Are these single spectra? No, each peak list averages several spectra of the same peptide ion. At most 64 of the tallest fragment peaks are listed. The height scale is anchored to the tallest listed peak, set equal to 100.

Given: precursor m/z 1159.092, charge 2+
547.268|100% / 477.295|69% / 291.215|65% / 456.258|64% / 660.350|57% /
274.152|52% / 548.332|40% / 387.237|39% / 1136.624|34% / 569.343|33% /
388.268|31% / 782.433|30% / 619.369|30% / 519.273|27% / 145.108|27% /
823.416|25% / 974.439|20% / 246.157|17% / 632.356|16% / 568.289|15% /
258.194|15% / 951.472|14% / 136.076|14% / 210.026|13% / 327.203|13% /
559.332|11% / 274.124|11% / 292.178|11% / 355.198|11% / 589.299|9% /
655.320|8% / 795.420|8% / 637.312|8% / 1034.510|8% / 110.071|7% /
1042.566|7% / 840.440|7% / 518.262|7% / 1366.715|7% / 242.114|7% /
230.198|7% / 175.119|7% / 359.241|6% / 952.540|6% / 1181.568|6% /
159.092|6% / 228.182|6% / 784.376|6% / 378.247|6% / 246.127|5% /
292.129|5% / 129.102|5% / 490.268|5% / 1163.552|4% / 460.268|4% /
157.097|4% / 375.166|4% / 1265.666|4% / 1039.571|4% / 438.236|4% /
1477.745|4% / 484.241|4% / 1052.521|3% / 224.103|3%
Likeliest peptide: [iTRAQ4plex]-EIC[Carbamidomethyl]IYQTEPSGIYAAWK[iTRAQ4plex] [99%]
Modified residues: an iTRAQ 4-plex tag on the N-terminus, carbamidomethylation on C3 and an iTRAQ 4-plex tag on K17
Formula: C101[13C]6H161N23[15N]2O30S
Calculated mass: 2316.1704 Da
Explained intensity: 71%
Marked peaks:
imm. Y	136.076
whole tag	145.108
imm. W	159.092
int(PSG-H2O)	224.103
int(PSG)	242.114
int(IC[Carbamidomethyl]-CO)	246.127
a1	246.157
int(IC[Carbamidomethyl])	274.124
b1	274.152
y1	291.215
int(YQ)	292.129
int(PSGI)	355.198
a2	359.241
b2	387.237
y2-NH3	460.268
y2	477.295
int(PSGIY)	518.262
a3	519.273
b3	547.268
y3	548.332
int(PSGIYA)	589.299
y4	619.369
a4	632.356
b4	660.350
y5	782.433
a5	795.420
b5	823.416
b6	951.472
y7	952.540
b7-H2O	1034.510
y8	1039.571
b7	1052.521
y9	1136.624
b8-H2O	1163.552
b8	1181.568
y10	1265.666
y11	1366.715
y12-NH3	1477.745

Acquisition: The sample material stems from Plasmodium falciparum. The fragmentation method was HCD.